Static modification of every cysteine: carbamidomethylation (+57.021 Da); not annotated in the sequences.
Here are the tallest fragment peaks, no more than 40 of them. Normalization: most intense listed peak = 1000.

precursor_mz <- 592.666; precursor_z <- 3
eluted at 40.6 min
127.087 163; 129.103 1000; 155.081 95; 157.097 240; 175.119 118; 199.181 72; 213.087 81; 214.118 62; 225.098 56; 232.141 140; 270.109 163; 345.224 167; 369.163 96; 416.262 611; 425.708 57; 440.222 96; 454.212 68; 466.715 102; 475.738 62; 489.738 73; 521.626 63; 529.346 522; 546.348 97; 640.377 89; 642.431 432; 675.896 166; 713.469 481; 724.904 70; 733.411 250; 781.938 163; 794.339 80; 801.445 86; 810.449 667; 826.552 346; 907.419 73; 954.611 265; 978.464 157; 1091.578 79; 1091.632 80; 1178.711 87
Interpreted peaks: 175.119 y1 +R, 232.141 y2 +G, 345.224 y3 +L, 416.262 y4 +A, 529.346 y5 +I, 642.431 y6 +L, 713.469 y7 +A, 826.552 y8 +L, 954.611 y9 +Q, 1178.711 y11 +SH, 640.377 y12^2 +T, 675.896 y13^2 +A, 733.411 y14^2 +D, 781.938 y15^2 +P, 521.626 y15^3, 810.449 y16^2 +G, 157.097 b2 +GV, 214.118 b3 +G, 801.445 b17^2, 724.904 y14-NH3^2, 466.715 b10-H2O^2, 129.103 a2, 127.087 int. GP-CO, 155.081 int. GP, 213.087 int. PD, 225.098 int. SH, 270.109 int. GPD
Proposed peptide: GVGPDATSHQLALIALGR [0.99]
Modifications: none
Elemental formula: C77H130N24O24
Calculated mass: 1774.9690 Da
Backbone bonds with an ion: 15 of 17
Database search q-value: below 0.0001
Stretches of unproven order: G1-V2, S8-H9

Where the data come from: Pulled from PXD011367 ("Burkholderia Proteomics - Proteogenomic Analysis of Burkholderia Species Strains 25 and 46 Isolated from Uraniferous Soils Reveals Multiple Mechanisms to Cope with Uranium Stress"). The sample originates from Burkholderia sp. H5.7(2011). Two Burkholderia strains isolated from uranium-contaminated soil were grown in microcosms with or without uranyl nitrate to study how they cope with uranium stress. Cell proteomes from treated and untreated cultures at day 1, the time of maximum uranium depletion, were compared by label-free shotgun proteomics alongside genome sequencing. Digestion enzyme: trypsin. What were the spectra measured on? Q Exactive.